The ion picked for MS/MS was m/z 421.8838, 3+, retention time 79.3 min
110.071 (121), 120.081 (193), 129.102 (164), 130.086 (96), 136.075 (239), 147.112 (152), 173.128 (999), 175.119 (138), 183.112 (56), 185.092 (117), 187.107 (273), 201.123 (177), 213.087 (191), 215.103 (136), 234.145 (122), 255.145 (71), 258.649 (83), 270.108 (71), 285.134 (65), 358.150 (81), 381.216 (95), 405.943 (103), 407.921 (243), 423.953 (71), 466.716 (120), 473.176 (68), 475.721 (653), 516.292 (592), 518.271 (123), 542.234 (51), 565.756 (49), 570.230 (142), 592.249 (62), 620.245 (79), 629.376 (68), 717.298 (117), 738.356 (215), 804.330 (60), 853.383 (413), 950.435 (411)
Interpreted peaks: 147.112: y_1 +K | 234.145: y_2 +S | 381.216: y_3 +F | 518.271: y_4 +H | 738.356: y_6 +GY | 853.383: y_7 +D | 950.435: y_8 +P | 475.721: y_8^2 | 201.123: b_2 +IS | 129.102: y_1-H2O | 130.086: y_1-NH3 | 466.716: y_8-H2O^2 | 183.112: b_2-H2O | 173.128: a_2 | 185.092: internal-PD-CO | 213.087: internal-PD | 270.108: internal-PDG | 285.134: internal-HF | 358.150: internal-GYH | 473.176: internal-DGYH | 570.230: internal-PDGYH | 717.298: internal-PDGYHF | 110.071: immonium H | 120.081: immonium F | 136.075: immonium Y
ID: ISLPDGYHFSK
Certainty: firm, 99%
PTMs: none
Chemical formula: C59H86N14O17
Matched intensity: 71%
Cleavages seen: 8 of 10
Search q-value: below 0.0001
Neutral mass: 1262.630 Da

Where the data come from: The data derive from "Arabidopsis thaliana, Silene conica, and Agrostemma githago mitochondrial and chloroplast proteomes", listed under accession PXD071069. Conditions of this sample: organism: Arabidopsis thaliana; strain: Col-0; material: purified chloroplasts from rosette leaves; time: about 9 weeks after sowing; medium: potting mix, short day (10 h light); extract: PreOmics iST lysis, S-trap tryptic digest. Proteolysis: trypsin. Measured on Q Exactive HF (HCD).